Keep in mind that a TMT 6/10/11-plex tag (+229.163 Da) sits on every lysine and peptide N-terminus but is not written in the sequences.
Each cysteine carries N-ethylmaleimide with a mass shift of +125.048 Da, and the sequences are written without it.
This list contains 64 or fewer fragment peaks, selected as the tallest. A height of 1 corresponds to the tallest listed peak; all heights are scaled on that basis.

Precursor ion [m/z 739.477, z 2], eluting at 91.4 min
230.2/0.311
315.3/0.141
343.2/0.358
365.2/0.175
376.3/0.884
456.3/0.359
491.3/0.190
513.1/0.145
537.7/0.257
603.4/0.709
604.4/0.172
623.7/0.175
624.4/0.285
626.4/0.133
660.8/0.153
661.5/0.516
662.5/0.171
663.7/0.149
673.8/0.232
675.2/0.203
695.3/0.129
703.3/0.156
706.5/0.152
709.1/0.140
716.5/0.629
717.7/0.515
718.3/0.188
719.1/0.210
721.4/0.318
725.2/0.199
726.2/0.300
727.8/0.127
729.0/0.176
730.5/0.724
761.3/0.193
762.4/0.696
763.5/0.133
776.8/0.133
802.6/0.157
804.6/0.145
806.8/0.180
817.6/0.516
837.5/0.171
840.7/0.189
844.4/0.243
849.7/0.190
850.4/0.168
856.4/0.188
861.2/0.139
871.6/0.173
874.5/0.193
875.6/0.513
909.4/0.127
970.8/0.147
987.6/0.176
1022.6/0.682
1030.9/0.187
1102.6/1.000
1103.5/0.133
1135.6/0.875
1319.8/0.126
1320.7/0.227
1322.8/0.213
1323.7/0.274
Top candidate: ILFLTGIDK
How sure: 99%
PTMs: only the fixed ones
Calculated mass: 1476.9321 Da
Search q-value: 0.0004
Observed mass: 1476.939 Da
Labelled peaks: 315.3 is a(1), 343.2 is b(1), 376.3 is y(1), 456.3 is b(2), 491.3 is y(2), 603.4 is b(3), 661.5 is y(4), 662.5 is y(4) isotope, 716.5 is b(4), 730.5 is parent-H2O++, 762.4 is y(5), 763.5 is y(5) isotope, 817.6 is b(5), 874.5 is b(6), 875.6 is y(6), 987.6 is b(7), 1022.6 is y(7), 1102.6 is b(8), 1103.5 is b(8) isotope, 1135.6 is y(8)

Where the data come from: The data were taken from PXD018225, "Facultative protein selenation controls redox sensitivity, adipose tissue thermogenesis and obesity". Source organism: Mus musculus. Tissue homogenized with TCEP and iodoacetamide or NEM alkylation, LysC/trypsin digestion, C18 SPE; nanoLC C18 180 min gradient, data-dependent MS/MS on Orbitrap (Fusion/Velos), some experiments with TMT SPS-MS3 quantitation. Proteins were proteolysed with trypsin. Which instrument and fragmentation? LTQ Orbitrap Velos and CID. Low-resolution MS/MS; allow 0.5 m/z on fragment masses.